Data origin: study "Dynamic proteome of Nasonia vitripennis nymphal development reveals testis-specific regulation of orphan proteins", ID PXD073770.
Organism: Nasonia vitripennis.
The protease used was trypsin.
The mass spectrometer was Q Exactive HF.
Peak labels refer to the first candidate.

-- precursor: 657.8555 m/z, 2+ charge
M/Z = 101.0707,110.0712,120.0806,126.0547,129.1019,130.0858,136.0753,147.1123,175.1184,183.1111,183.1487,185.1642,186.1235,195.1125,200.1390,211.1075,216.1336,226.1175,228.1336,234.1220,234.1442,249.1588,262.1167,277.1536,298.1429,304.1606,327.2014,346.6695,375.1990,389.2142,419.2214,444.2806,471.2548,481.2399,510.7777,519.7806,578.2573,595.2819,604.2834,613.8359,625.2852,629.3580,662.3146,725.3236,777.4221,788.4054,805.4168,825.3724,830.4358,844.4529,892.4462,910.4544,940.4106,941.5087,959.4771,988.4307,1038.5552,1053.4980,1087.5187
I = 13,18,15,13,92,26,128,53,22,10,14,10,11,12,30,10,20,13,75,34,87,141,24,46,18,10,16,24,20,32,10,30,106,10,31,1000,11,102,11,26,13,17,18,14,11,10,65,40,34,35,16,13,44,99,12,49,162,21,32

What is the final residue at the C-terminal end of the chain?
Lysine, written K.

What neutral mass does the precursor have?
1313.696 Da, where the mass equals 2 times (m/z − 1.00728).

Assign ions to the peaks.
519.7806 is y10 2+, 1038.5552 is y10, 249.1588 is a2, 136.0753 is imm. Y, 471.2548 is b4, 595.2819 is int. PPSQAN, 941.5087 is y9, 129.1019 is y1-H2O, 234.1442 is y2, 147.1123 is y1, 277.1536 is b2, 844.4529 is y8, 510.7777 is y10-H2O 2+, 444.2806 is y4, 130.0858 is y1-NH3, 216.1336 is y2-H2O, 629.3580 is y6, 101.0707 is imm. Q, 195.1125 is int. PP, 481.2399 is int. PPSQA

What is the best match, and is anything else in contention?
YLPPSQANPISK
Confidence: very high, 99%
Probably mixed in: NFISQGSYENR [z=2] - 175.1184 is y1, 262.1167 is b2, 375.1990 is b3, 725.3236 is y6, 940.4106 is y8, 1053.4980 is y9